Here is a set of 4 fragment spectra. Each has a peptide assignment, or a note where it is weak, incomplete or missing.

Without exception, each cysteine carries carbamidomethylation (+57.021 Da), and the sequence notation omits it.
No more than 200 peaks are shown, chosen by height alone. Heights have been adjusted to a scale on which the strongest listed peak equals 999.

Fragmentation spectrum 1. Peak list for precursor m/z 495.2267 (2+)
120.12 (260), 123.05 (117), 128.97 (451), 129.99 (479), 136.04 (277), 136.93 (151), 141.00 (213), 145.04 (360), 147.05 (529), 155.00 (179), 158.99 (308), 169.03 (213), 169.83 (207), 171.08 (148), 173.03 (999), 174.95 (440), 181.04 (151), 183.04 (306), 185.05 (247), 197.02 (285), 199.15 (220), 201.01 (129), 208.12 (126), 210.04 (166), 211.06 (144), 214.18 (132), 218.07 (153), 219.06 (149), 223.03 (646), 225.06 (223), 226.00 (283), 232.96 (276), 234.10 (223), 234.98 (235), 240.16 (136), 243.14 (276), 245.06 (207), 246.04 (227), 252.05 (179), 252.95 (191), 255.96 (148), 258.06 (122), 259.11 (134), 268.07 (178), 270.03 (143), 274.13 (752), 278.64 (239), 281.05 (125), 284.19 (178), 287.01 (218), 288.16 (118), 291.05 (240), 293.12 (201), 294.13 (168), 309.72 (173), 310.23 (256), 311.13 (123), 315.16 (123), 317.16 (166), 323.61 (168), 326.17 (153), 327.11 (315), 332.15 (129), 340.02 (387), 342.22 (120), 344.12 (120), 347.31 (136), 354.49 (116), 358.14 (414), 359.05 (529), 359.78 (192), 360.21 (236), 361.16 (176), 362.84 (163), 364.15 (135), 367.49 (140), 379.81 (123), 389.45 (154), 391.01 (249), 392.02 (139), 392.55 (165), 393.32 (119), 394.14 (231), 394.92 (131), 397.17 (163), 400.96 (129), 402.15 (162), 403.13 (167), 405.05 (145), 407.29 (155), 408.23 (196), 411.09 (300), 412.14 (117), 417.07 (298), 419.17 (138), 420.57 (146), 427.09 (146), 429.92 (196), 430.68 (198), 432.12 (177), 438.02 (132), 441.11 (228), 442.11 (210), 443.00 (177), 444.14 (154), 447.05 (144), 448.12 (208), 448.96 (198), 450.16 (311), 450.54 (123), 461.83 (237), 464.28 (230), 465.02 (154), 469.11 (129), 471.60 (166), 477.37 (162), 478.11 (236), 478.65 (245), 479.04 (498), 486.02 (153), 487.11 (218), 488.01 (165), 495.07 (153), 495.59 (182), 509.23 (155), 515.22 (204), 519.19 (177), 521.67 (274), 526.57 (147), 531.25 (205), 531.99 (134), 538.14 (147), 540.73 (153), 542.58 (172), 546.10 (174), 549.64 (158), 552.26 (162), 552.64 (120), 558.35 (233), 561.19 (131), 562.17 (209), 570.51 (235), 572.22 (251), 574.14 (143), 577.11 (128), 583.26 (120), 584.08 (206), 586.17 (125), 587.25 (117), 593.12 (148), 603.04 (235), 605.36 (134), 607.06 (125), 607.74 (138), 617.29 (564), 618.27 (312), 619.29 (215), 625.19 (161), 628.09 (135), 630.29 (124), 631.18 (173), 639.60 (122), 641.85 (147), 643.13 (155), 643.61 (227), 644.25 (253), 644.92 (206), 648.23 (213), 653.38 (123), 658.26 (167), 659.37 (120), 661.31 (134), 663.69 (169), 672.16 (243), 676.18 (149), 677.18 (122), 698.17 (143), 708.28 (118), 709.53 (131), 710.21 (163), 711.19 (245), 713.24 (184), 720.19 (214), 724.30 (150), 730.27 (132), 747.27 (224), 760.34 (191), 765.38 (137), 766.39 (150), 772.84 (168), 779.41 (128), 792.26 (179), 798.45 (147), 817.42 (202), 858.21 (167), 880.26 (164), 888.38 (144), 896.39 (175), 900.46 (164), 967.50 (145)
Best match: unknown

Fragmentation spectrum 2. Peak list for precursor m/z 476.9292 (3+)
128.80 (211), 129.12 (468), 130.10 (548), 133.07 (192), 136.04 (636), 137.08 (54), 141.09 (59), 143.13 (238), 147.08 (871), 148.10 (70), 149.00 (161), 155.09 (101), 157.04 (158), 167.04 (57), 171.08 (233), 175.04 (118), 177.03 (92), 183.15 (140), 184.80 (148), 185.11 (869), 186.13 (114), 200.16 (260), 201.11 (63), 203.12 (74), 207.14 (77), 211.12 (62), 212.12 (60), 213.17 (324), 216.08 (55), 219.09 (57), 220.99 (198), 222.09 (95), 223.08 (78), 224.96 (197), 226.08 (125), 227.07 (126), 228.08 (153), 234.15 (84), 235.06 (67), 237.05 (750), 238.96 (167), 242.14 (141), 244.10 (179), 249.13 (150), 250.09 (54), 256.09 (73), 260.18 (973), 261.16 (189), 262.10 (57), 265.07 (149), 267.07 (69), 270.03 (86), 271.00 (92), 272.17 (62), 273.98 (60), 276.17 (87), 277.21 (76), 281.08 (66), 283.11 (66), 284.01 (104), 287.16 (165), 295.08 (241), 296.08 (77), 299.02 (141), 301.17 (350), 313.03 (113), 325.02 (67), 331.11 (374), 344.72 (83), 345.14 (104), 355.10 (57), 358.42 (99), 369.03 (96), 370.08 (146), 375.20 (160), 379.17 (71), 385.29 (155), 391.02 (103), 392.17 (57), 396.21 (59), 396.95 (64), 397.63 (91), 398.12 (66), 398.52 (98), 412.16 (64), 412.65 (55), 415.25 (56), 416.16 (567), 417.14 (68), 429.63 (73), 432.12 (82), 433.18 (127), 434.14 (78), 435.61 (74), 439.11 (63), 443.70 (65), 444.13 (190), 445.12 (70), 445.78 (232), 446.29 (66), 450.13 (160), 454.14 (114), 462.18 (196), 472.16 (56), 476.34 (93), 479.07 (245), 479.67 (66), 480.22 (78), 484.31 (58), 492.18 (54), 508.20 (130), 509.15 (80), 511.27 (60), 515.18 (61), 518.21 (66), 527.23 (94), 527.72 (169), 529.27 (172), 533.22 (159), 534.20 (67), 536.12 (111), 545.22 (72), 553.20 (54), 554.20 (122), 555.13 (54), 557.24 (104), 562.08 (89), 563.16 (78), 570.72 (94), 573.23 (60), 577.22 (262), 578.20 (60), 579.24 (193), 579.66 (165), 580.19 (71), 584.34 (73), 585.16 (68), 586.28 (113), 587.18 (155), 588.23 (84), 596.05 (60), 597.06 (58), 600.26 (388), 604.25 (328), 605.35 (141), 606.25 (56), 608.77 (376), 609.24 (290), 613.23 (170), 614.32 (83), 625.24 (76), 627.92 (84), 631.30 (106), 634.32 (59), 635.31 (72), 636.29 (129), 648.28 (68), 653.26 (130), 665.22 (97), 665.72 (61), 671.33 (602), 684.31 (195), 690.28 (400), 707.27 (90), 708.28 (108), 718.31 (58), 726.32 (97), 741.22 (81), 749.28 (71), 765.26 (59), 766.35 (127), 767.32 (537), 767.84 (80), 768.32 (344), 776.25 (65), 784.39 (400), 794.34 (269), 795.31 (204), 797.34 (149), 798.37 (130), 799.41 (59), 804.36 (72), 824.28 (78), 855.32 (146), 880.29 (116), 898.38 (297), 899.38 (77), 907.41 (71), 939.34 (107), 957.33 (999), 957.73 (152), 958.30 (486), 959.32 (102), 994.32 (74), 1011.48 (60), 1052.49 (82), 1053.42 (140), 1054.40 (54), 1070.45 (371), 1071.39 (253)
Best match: not identified

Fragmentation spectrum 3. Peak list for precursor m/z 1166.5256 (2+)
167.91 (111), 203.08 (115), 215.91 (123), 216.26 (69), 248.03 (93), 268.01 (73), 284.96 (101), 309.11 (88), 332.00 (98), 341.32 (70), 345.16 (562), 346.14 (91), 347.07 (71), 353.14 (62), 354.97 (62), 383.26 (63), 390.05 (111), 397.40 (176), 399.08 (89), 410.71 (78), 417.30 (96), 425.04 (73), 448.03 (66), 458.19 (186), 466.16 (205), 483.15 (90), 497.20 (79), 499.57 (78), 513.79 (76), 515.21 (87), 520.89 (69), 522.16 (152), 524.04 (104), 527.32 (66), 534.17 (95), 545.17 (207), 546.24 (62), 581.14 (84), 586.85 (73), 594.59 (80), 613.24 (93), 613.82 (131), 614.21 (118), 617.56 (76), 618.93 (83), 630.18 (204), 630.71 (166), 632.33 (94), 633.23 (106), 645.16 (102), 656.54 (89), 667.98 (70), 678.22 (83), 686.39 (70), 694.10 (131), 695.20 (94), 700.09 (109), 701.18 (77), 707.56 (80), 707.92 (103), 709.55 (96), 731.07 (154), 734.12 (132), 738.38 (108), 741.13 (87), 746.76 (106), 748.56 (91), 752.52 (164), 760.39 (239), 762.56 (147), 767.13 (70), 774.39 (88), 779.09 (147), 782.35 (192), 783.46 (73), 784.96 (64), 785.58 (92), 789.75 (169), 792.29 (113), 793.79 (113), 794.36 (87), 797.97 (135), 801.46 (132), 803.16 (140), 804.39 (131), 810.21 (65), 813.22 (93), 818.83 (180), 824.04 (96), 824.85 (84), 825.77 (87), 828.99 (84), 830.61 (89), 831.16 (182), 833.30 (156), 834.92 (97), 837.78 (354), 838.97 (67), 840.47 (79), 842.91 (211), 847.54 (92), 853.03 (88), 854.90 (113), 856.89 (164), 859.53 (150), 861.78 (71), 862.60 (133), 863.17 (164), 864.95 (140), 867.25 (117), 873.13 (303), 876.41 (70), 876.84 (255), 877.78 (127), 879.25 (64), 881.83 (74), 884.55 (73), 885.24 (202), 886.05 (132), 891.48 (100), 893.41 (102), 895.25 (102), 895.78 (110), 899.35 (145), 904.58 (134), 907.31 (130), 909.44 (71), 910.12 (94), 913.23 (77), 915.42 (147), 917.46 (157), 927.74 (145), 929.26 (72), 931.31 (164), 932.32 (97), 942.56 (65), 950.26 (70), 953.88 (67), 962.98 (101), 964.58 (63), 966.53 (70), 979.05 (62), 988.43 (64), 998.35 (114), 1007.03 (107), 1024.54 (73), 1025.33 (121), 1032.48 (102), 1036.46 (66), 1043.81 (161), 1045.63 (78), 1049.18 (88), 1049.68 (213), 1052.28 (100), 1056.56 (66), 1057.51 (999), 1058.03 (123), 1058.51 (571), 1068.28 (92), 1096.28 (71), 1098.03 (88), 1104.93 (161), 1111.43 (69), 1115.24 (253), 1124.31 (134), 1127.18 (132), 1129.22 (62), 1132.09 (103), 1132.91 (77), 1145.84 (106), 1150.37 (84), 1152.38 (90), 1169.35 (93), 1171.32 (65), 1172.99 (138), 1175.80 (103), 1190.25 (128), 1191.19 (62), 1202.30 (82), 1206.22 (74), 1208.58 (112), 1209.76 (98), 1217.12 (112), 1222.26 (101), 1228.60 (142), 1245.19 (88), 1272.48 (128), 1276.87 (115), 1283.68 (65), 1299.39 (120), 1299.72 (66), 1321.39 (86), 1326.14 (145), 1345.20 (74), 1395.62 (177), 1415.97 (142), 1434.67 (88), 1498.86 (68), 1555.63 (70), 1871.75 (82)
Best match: unassigned

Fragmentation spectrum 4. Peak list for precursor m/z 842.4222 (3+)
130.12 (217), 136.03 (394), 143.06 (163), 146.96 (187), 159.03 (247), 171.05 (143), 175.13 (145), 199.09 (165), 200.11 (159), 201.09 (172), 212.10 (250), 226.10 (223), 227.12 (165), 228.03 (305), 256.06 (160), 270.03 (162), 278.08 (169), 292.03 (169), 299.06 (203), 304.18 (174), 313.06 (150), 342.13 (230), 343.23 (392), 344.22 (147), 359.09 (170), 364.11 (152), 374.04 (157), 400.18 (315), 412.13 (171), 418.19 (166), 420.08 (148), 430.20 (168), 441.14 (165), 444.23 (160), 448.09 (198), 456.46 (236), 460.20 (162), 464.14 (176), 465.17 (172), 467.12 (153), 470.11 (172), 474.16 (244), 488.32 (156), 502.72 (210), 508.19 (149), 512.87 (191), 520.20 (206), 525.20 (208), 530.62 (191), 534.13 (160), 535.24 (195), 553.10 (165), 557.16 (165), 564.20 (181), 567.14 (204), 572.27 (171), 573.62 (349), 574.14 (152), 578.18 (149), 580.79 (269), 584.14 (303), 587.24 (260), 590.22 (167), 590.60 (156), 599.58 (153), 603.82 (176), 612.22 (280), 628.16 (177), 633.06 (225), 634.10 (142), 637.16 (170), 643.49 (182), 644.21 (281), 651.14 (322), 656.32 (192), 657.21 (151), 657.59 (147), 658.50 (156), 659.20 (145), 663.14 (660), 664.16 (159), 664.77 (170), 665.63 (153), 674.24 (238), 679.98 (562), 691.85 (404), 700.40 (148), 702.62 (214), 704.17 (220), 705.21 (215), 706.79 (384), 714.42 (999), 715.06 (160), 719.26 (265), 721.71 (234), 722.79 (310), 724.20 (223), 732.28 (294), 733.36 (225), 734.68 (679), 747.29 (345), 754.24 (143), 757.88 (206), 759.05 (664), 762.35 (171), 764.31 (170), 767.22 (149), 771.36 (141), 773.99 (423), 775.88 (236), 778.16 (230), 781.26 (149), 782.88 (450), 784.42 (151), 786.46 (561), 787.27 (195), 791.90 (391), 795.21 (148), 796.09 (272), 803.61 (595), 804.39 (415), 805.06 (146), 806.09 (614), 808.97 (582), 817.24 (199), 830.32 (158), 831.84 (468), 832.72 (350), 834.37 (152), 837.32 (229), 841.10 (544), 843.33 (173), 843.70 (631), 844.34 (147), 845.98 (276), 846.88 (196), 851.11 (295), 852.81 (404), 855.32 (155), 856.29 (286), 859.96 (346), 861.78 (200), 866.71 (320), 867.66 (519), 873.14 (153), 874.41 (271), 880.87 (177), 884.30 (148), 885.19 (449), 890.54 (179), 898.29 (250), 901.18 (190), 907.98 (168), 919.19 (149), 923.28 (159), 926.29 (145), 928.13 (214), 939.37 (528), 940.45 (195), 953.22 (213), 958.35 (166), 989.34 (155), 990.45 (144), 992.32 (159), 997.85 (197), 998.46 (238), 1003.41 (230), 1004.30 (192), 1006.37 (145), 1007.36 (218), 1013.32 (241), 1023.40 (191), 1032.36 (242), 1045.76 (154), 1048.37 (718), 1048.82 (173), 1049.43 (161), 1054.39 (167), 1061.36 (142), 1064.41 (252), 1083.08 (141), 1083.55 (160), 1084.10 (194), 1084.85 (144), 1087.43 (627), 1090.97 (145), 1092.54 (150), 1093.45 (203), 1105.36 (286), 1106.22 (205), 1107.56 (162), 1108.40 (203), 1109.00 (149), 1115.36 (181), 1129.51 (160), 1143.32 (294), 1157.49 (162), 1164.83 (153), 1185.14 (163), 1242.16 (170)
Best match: AGTTSIYQYLNQHPQVYMSPVK
Confidence in the match: 0.50
Peak annotations: Y immonium = 136.03; y3+ = 343.23; b5-H2O+ = 400.18; b5+ = 418.19; y4+ = 430.20; y11++ = 657.59; y12++ = 714.42; y14++ = 852.81; y9+ or b18++ = 1048.37

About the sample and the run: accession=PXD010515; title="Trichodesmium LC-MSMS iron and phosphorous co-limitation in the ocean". Species sampled: Trichodesmium erythraeum IMS101. Experimental condition: strain: IMS101. The proteins underwent trypsin digestion. The peptides were measured on Orbitrap Fusion. Fragment m/z values are accurate only to about 0.5.